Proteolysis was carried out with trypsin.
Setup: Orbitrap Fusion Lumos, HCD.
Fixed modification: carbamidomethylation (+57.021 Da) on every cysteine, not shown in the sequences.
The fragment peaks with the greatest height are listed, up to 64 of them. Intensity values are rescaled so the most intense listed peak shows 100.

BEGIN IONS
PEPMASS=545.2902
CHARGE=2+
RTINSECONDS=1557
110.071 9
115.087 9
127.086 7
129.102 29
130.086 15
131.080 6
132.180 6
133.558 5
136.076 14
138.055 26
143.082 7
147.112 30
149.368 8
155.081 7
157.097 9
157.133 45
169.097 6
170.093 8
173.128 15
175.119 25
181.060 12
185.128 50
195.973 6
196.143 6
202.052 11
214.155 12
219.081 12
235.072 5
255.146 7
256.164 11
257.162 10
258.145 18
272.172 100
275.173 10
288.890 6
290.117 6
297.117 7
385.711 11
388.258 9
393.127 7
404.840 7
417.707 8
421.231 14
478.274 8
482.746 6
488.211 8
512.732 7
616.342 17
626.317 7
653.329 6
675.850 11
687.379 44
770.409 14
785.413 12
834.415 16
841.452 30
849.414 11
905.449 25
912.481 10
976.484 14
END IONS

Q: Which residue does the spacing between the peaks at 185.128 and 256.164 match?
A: Observed 71.036, residue mass 71.037, matched to alanine (A).

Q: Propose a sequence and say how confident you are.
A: LAAM[+15.9949]ANNLQK (almost certain, 99%)

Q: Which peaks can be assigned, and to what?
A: 129.10 = y1-H2O, 130.09 = y1-NH3, 147.11 = y1, 157.13 = a2, 185.13 = b2, 256.16 = b3, 257.16 = y2-H2O, 258.15 = y2-NH3, 275.17 = y2, 290.12 = internal AAM[+15.9949], 385.71 = y7-CH4SO²⁺, 388.26 = y3, 417.71 = y7²⁺, 616.34 = y5, 687.38 = y6, 770.41 = y7-CH4SO, 834.42 = y7, 841.45 = y8-CH4SO, 905.45 = y8, 976.48 = y9

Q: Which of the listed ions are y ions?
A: y1, y2, y3, y5, y6, y7, y8 and y9.

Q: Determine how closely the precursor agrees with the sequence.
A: m/z calculated: 545.2897. Resulting error: +0.9 ppm.

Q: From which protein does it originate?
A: Probable RNA-binding protein 23 (RBM23, Q86U06), residues 248 to 257.

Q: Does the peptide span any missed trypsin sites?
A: No, none.